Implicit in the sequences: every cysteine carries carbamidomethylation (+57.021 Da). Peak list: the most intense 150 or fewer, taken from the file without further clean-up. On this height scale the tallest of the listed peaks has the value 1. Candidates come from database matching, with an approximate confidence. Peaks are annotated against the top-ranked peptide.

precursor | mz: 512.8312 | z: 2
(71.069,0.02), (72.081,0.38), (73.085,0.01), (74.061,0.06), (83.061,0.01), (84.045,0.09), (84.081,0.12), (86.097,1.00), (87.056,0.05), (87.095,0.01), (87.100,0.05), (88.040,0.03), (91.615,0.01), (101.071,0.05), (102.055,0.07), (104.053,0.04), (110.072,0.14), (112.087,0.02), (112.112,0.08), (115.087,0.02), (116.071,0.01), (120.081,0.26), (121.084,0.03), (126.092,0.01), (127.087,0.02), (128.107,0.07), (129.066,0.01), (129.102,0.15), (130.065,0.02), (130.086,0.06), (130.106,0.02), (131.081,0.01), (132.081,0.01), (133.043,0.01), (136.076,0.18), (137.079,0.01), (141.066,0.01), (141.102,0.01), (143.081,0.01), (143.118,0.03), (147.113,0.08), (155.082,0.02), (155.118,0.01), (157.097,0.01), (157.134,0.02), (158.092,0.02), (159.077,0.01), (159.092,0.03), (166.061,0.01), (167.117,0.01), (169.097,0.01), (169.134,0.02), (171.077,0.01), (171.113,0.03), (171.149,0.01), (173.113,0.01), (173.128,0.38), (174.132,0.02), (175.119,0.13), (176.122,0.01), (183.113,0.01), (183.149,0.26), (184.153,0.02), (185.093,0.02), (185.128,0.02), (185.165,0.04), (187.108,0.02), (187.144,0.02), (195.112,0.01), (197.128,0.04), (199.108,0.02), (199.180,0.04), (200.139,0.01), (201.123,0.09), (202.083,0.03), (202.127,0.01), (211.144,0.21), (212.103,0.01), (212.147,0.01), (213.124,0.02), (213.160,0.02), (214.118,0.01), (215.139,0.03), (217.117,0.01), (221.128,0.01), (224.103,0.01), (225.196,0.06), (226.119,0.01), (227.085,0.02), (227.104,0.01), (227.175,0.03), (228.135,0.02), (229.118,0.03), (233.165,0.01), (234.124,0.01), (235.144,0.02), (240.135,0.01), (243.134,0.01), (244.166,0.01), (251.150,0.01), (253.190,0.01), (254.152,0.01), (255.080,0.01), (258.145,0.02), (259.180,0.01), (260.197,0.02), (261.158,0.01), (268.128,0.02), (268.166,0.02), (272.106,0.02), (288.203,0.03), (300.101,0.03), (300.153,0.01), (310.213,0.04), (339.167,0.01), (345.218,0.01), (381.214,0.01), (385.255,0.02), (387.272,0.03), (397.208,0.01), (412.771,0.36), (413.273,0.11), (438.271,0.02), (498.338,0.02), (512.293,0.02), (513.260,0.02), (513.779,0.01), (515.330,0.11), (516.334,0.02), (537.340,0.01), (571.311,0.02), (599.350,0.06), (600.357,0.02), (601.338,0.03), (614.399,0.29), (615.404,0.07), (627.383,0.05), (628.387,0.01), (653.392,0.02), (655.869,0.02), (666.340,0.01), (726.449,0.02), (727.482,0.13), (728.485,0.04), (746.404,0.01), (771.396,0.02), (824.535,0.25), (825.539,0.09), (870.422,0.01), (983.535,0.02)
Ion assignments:
175.119 y_1 +R
288.203 y_2 +L
387.272 y_3 +V
515.330 y_4 +Q
614.399 y_5 +V
727.482 y_6 +L
824.535 y_7 +P
412.771 y_7++
201.123 b_2 +SI
158.092 y_1-NH3
183.113 b_2-H2O
173.128 a_2
183.149 int IP-CO
185.165 int LV-CO
200.139 int VQ-CO
211.144 int IP
213.160 int LV
228.135 int VQ
310.213 int PLV
438.271 int PLVQ
537.340 int PLVQV
72.081 imm(V)
84.045 imm(Q-NH3)
86.097 imm(L/I)
101.071 imm(Q)
112.087 imm(R-NH3)
73.085 imm(V) isotope
87.100 imm(L/I) isotope
174.132 a_2 isotope
176.122 y_1 isotope
184.153 int IP-CO isotope
202.127 b_2 isotope
212.147 int IP isotope
413.273 y_7++ isotope
516.334 y_4 isotope
615.404 y_5 isotope
728.485 y_6 isotope
825.539 y_7 isotope
Assignment: SIPLVQVLR (99%)
Elemental formula: C47H85N13O12; Precursor error: +3.7 ppm; Share of listed intensity explained: 59%; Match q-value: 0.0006; Protein match: Proprotein convertase subtilisin/kexin type 6 (PCSK6, P29122); Taxon: Homo sapiens; Residues the ladder does not order: S1-I2

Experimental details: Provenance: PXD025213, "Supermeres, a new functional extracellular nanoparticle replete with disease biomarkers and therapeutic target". Sample source (organism): Homo sapiens. Enzyme: trypsin. Mass spectrometer: Q Exactive Plus. Fragmentation method: HCD.